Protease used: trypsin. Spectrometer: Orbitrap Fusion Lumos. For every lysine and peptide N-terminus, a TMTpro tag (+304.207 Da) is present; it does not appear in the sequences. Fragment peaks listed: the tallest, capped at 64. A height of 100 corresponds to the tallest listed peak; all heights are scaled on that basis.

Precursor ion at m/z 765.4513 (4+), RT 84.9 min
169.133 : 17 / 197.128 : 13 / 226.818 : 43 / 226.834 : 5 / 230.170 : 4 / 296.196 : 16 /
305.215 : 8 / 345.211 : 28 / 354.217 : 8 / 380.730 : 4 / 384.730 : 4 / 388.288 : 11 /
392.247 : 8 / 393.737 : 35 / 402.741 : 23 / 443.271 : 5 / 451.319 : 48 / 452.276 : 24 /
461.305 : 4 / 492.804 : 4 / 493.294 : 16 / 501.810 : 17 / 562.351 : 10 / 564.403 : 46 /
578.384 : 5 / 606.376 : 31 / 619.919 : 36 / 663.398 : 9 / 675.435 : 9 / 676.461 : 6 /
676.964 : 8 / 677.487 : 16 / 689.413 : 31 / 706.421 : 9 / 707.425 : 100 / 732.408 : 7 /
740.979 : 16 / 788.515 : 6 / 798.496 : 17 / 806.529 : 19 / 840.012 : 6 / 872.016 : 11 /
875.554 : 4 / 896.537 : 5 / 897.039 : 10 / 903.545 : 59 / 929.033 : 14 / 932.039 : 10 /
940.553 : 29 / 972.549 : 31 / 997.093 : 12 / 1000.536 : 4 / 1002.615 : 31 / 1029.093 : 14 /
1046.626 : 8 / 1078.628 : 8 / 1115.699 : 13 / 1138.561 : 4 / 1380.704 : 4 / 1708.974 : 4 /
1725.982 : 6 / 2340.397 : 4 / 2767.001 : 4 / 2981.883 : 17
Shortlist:
- STLTPVVISNM(+15.99)DEIKELIK (prob. 99%)
Calculated monoisotopic mass: 3057.7817 Da
Share of listed intensity explained: 71%
Neutral mass: 3057.776 Da
Order not fixed by the main ion series: P5-V6
Fragment annotation: 707.425 [b4]; 903.545 [b6]; 451.319 [y1]; 564.403 [y2]; 619.919 [y5²⁺]; 689.413 [b4-H2O]; 606.376 [b3]; 1002.615 [b7]; 972.549 [y11²⁺]; 940.553 [y11-CH4SO²⁺]; 806.529 [y4]; 798.496 [y8²⁺]; 169.133 [int PV-CO]; 740.979 [y7²⁺]; 296.196 [int PVV]; 677.487 [y3]; 493.294 [b2]; 929.033 [y10²⁺]; 1029.093 [y12²⁺]; 197.128 [int PV]; 1115.699 [b8]; 997.093 [y12-CH4SO²⁺]; 872.016 [y9²⁺]; 897.039 [y10-CH4SO²⁺]; 562.351 [int KE]; 675.435 [int EIK]; 1078.628 [y13²⁺]; 305.215 [cleaved tag]; 1046.626 [y13-CH4SO²⁺]; 676.964 [y6²⁺ M+1]; 392.247 [b1]; 840.012 [y9-CH4SO²⁺]; 788.515 [y4-H2O]; 676.461 [y6²⁺]; 1725.982 [y9-NH3]; 578.384 [a3]; 875.554 [a6]